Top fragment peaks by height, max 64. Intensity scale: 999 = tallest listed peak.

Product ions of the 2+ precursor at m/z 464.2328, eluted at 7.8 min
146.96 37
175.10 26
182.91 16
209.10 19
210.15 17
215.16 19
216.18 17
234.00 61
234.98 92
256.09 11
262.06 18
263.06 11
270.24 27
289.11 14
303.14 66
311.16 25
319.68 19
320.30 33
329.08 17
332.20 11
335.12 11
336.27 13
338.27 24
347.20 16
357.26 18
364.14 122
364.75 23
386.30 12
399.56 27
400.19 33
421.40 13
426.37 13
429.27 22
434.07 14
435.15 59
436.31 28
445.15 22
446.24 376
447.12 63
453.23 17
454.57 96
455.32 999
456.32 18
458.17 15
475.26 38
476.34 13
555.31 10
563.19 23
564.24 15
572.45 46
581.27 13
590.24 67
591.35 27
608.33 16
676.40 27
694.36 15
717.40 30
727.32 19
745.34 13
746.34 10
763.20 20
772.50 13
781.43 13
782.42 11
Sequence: EAHDQISK
Assignment confidence: very high
Modifications: none
Molecular formula: C38H62N12O15
Intensity explained: 49%
Bonds covered: 5 of 7
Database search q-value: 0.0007
Protein match: Uncharacterized protein YddB (yddB, P31827)
Species: Escherichia coli
Observed mass: 926.451 Da
Annotation: y1 (146.96), y2 (234.00), b3 (338.27), y6++ (364.14), b4-H2O (435.15), parent-H2O++ (455.32), y4 (475.26), y4 13C (476.34), b5-H2O (563.19), y5 (590.24), y5 13C (591.35), b7-H2O (763.20)

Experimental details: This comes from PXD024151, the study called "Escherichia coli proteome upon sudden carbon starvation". Organism: Escherichia coli. Recorded for this sample: material: cells. The digest was prepared with trypsin. Run on LTQ Orbitrap Elite, fragmented with CID. Expect fragment mass errors of up to 0.5 m/z.